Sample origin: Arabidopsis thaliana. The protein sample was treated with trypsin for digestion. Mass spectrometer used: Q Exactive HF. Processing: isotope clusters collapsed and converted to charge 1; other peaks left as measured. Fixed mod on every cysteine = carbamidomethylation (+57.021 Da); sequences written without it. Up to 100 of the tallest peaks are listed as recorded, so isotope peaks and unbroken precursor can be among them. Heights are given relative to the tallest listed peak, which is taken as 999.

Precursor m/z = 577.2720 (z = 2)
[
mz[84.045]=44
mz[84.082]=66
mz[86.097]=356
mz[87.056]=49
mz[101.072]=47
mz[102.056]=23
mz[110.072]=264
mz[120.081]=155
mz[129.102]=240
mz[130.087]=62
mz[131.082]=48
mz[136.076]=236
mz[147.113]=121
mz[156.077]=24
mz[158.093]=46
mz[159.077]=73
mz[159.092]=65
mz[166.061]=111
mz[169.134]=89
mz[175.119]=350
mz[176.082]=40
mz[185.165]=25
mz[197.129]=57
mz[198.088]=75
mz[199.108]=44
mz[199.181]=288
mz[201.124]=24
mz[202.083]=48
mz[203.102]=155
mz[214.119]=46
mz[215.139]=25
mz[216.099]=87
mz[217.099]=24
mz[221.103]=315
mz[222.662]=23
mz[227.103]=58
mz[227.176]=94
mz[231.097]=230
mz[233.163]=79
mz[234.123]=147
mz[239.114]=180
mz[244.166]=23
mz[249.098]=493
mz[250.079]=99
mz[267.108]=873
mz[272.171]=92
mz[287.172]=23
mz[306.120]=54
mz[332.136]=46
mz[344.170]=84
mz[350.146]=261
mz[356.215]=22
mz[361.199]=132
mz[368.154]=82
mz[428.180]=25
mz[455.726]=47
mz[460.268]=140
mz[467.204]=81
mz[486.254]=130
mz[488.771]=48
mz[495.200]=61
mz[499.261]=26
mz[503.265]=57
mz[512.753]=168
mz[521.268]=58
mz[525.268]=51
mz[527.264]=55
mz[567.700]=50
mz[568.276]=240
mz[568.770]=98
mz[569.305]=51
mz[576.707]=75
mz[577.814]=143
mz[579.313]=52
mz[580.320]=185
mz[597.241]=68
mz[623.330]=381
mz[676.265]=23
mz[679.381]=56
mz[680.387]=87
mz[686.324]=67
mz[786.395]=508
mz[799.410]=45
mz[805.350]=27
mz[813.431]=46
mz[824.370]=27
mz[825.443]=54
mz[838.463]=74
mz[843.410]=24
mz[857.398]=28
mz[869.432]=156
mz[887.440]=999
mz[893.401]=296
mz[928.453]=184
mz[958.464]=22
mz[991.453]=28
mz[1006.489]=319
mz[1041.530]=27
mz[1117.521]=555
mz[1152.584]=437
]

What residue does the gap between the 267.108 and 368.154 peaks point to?
The interval measures 101.046 and matches threonine (T), residue mass 101.048.

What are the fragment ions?
175.119 → y1 +R
361.199 → y2 +W
460.268 → y3 +V
623.330 → y4 +Y
786.395 → y5 +Y
887.440 → y6 +T
512.753 → y7^2 +H
267.108 → b2 +EH
368.154 → b3 +T
158.093 → y1-NH3
344.170 → y2-NH3
869.432 → y6-H2O
1006.489 → y7-H2O
249.098 → b2-H2O
350.146 → b3-H2O
676.265 → b5-H2O
102.056 → a1
239.114 → a2
568.276 → parent-H2O^2
428.180 → int TYY
84.045 → immonium E-H2O
110.072 → immonium H
136.076 → immonium Y
159.092 → immonium W

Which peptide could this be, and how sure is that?
* EHTYYVWR: fairly confident, 90%

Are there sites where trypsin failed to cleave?
None were missed.